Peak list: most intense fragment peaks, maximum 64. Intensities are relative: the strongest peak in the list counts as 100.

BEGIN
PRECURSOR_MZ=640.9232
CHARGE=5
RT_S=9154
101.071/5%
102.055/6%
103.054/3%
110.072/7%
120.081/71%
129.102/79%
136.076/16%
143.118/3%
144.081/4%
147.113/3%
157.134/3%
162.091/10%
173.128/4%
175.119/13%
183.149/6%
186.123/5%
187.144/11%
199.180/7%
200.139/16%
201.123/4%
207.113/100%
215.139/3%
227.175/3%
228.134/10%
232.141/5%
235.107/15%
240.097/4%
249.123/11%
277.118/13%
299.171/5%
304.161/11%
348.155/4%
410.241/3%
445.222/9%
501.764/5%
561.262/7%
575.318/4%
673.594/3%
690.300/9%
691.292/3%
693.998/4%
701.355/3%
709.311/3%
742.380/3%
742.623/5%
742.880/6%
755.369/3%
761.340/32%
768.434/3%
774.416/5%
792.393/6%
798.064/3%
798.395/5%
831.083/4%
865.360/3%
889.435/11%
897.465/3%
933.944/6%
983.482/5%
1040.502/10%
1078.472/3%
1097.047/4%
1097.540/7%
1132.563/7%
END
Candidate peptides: {"SFFEAKVQAINVSSRFEEEIKAEQEER": "almost certain"}
Modified residues: none; Chemical formula: C140H218N38O48; Matched intensity: 65%; Bonds covered: 16 of 26; Species: Homo sapiens; Observed mass: 3199.580 Da; Order not fixed by the main ion series: S1-F2, F3-E4, A5-K6, S13-E19, Q24-E25
Identified fragments: {"imm(Q)": 101.071, "imm(E)": 102.055, "imm(F)": 120.081, "y1": 175.119, "internal AK": 200.139, "a2": 207.113, "internal VQ": 228.134, "b2": 235.107, "internal FE-CO": 249.123, "internal FE": 277.118, "internal VQA": 299.171, "y2": 304.161, "internal FEA": 348.155, "y7++": 445.222, "y8++": 501.764, "y4": 561.262, "y5": 690.300, "y17+++": 693.998, "y19+++": 755.369, "y6": 761.340, "b7-NH3": 792.393, "y20+++": 798.064, "y20+++ isotope": 798.395, "y21+++": 831.083, "y7": 889.435, "y23+++": 897.465, "y15++": 933.944, "y16++": 983.482, "y17++": 1040.502, "y18++": 1097.047, "y18++ isotope": 1097.540, "y19++": 1132.563}

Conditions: The sample was taken from Homo sapiens. Sample details: material: peripheral blood mononuclear cells; treatment: inflammatory stimulation; extract: cytoplasmic protein fraction; method: Q Exactive, shotgun LC-MS/MS. Proteolysis: trypsin. Fragmentation type: HCD.